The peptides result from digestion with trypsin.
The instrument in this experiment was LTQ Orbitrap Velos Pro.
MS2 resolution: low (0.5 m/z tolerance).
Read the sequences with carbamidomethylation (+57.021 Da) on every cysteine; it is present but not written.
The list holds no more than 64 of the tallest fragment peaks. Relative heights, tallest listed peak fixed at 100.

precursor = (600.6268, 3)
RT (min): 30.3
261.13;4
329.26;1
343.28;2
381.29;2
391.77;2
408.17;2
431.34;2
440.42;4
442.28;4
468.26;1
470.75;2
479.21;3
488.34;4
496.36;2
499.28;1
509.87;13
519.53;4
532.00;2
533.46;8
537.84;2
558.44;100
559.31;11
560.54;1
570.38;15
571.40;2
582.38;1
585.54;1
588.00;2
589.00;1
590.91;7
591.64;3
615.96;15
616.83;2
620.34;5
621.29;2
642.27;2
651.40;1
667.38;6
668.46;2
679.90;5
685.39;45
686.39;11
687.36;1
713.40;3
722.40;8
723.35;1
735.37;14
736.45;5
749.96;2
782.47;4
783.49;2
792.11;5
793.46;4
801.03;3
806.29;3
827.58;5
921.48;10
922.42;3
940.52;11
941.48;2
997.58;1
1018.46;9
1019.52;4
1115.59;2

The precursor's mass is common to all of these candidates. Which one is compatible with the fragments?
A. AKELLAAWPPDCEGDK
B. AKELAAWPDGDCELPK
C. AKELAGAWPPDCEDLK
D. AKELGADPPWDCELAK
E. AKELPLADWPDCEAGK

Answer: D (AKELGADPPWDCELAK). Count the b and y ions that match: 8 for A, 8 for B, 9 for C, 24 for D and 7 for E.

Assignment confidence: 0.99
Assignments:
- 620.34: y5
- 735.37: y6
- 921.48: y7
- 1018.46: y8
- 509.87: y8²⁺
- 1115.59: y9
- 558.44: y9²⁺
- 615.96: y10²⁺
- 679.90: y12²⁺
- 801.03: y14²⁺
- 570.38: b6
- 685.39: b7
- 782.47: b8
- 391.77: b8²⁺
- 440.42: b9²⁺
- 533.46: b10²⁺
- 590.91: b11²⁺
- 827.58: b15²⁺
- 667.38: b7-H2O
- 571.40: b6 M+1
- 621.29: y5 M+1
- 668.46: b7-H2O M+1
- 686.39: b7 M+1
- 783.49: b8 M+1
- 922.42: y7 M+1
- 1019.52: y8 M+1